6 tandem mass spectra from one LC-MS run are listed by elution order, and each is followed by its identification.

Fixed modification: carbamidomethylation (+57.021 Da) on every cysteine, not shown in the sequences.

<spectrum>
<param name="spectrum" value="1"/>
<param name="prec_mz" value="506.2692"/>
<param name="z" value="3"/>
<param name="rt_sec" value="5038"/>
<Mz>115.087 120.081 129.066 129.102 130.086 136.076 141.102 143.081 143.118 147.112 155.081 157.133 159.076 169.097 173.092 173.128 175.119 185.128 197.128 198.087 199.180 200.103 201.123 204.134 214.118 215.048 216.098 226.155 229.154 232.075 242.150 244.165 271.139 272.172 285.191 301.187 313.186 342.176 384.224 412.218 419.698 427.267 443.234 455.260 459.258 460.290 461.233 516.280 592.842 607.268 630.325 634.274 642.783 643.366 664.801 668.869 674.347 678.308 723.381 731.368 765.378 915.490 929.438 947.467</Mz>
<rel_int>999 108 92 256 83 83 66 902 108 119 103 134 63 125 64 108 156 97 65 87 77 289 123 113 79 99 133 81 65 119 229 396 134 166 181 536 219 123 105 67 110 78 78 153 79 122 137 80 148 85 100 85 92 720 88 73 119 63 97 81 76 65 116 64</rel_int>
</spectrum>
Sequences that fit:
1. ACTLRPEGTASVVR (prob. 90%)
Fragment assignments:
  643.366 y12++
  175.119 y1
  592.842 y11++
  460.290 y4
  232.075 b2
  723.381 y13++
  915.490 y9

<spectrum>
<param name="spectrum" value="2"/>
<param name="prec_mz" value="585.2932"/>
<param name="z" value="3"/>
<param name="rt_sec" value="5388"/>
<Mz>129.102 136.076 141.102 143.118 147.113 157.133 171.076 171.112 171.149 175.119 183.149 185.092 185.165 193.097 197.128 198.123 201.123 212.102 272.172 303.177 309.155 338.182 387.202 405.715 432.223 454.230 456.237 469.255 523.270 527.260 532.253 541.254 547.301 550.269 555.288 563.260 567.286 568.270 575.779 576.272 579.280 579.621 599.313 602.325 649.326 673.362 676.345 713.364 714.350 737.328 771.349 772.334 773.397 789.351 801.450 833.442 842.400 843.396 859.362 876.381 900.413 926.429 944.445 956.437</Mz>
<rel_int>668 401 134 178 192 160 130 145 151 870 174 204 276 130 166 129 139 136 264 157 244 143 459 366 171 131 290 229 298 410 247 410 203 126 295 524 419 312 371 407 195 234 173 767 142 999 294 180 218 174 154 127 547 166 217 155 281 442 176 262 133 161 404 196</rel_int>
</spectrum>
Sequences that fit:
1. LWREEETHAGEQLR (prob. 90%)
Fragment assignments:
  673.362 y6
  175.119 y1
  602.325 y5
  843.396 b6
  541.254 b8++
  576.272 y10-H2O++
  944.445 b7
  405.715 y7++
  456.237 y8++
  272.172 a2
  532.253 b8-H2O++
  579.621 p-NH3+++
  714.350 b5
  926.429 b7-H2O

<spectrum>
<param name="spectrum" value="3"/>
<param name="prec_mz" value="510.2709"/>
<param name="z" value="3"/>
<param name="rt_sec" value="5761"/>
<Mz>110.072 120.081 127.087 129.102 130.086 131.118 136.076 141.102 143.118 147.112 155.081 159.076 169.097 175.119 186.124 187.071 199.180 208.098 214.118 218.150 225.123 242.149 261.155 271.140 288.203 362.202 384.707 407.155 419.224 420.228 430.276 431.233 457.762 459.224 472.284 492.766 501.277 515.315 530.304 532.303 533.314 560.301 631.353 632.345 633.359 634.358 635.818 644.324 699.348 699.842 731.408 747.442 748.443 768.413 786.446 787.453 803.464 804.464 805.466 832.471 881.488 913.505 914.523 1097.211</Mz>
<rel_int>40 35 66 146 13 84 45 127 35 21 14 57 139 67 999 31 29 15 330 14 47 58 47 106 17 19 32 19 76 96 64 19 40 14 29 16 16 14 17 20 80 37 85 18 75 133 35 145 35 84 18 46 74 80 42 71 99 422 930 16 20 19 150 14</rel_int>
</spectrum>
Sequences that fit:
1. LQYDQLHTVQQR (prob. 90%)
Fragment assignments:
  644.324 y10++
  631.353 y5
  699.842 y11-NH3++
  768.413 y6
  175.119 y1
  242.149 b2
  225.123 b2-NH3
  136.076 imm(Y)
  110.072 imm(H)
  699.348 y11-H2O++
  635.818 y10-NH3++
  384.707 y6++
  881.488 y7
  431.233 y3
  530.304 y4

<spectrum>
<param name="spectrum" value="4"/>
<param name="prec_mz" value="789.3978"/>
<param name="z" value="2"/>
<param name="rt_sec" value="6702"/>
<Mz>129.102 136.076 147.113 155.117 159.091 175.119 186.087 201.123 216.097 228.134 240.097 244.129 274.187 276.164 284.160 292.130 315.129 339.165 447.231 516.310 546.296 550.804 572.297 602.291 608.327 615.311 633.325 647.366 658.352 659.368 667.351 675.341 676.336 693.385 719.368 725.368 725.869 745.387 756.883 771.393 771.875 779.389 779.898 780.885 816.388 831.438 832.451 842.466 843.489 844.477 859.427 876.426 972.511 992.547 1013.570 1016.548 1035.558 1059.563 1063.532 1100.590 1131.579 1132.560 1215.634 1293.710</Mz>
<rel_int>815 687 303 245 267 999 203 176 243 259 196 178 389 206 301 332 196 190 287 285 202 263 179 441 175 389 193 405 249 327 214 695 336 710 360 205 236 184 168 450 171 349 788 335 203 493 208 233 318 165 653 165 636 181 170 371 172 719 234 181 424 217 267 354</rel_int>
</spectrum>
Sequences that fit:
1. GAYADKLNNDLEVR (prob. 99%)
Fragment assignments:
  175.119 y1
  136.076 imm(Y)
  859.427 y7
  972.511 y8
  274.187 y2
  719.368 b7
  780.885 p-NH3++
  292.130 b3
  516.310 y4
  1215.634 y10
  550.804 y9++
  725.869 y12++ 13C
  725.368 y12++
  816.388 b8-NH3
  745.387 y6
  1100.590 y9
  608.327 y10++

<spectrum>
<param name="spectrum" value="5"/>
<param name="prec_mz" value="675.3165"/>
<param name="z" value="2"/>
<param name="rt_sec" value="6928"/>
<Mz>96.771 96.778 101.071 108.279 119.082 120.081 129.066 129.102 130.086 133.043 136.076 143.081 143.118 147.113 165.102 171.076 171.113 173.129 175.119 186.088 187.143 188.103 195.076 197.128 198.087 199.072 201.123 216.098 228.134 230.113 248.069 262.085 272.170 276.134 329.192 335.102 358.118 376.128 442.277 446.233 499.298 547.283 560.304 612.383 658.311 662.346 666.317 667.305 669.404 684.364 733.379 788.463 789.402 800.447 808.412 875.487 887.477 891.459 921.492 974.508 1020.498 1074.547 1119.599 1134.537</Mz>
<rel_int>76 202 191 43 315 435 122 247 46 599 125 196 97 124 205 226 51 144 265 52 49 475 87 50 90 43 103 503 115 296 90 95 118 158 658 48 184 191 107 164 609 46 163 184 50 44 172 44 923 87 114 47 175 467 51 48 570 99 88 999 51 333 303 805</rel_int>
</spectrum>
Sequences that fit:
1. NTCSSMGLGIGPR (prob. 99%)
Fragment assignments:
  974.508 y10
  669.404 y7
  1134.537 y11
  329.192 y3
  499.298 y5
  133.043 imm(C(cam))
  887.477 y9
  216.098 b2
  188.103 a2
  800.447 y8
  175.119 y1
  376.128 b3
  358.118 b3-H2O
  612.383 y6
  666.317 p-H2O++
  272.170 y2
  228.134 int. GLG
  442.277 y4
  143.118 int. GL-CO
  262.085 int. TC
  198.087 b2-H2O
  248.069 int. CS
  171.113 int. GL
  335.102 int. CSS
  199.072 b2-NH3

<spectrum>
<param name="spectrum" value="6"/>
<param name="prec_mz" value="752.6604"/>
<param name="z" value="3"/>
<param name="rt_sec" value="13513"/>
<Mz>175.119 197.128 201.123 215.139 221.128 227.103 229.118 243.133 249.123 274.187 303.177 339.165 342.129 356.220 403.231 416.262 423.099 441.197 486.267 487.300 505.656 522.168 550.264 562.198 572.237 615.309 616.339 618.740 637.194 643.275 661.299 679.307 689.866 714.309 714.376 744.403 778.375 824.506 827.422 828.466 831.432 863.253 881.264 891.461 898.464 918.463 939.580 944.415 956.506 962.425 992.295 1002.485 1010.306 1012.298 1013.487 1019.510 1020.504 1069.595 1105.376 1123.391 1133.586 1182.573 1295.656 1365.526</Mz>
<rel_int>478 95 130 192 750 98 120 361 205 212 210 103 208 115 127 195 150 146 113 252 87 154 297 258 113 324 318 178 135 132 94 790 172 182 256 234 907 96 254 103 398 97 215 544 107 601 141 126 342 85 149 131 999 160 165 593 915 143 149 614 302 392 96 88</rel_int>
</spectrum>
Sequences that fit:
1. CDM(+15.99)VDDEEIIELVEM(+15.99)EVR (prob. 99%)
Fragment assignments:
  1010.306 b8
  1020.504 y8
  778.375 y6
  679.307 y5
  1123.391 b9
  891.461 y7
  175.119 y1
  243.133 int. EI
  956.506 y8-CH4SO
  615.309 y5-CH4SO
  1133.586 y9
  550.264 y4
  714.376 y6-CH4SO
  881.264 b7
  274.187 y2
  215.139 int. EI-CO
  522.168 b4
  423.099 b3
  992.295 b8-H2O
  1105.376 b9-H2O
  1069.595 y9-CH4SO
  637.194 b5
  1002.485 y8-H2O
  201.123 int. VE-CO
  403.231 y3
  229.118 int. VE
  356.220 int. EII
  486.267 y4-CH4SO
  863.253 b7-H2O
  661.299 y5-H2O
  1365.526 b11

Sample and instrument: The sample: organism: Synechococcus; treatment: cyanophage infection. Proteins were cut into peptides with trypsin. Peptides were fragmented with HCD and the spectra were recorded on Q Exactive.